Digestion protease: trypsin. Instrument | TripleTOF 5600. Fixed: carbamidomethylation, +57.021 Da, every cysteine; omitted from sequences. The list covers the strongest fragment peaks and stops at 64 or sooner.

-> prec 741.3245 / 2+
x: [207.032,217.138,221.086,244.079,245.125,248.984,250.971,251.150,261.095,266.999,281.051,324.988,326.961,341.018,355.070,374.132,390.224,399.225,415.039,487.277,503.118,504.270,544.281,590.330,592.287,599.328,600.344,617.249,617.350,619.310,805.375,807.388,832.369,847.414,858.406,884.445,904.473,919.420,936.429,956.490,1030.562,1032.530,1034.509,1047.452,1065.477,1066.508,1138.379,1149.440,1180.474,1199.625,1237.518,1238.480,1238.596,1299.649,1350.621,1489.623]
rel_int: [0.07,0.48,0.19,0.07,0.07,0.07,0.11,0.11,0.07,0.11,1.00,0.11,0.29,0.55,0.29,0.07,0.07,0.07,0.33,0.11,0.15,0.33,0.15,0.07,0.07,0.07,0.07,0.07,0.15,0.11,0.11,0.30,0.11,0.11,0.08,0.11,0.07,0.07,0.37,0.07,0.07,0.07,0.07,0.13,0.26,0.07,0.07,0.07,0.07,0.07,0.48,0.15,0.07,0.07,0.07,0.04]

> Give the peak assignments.
217.138 (a2+) | 504.270 (y4+) | 619.310 (y5+) | 807.388 (y7+) | 936.429 (y8+) | 1047.452 (y9-H2O+) | 1065.477 (y9+) | 1180.474 (y10+) | 1237.518 (y11+) | 1350.621 (y12+)

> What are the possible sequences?
MLGDEESTDSELR (near certain, 99%)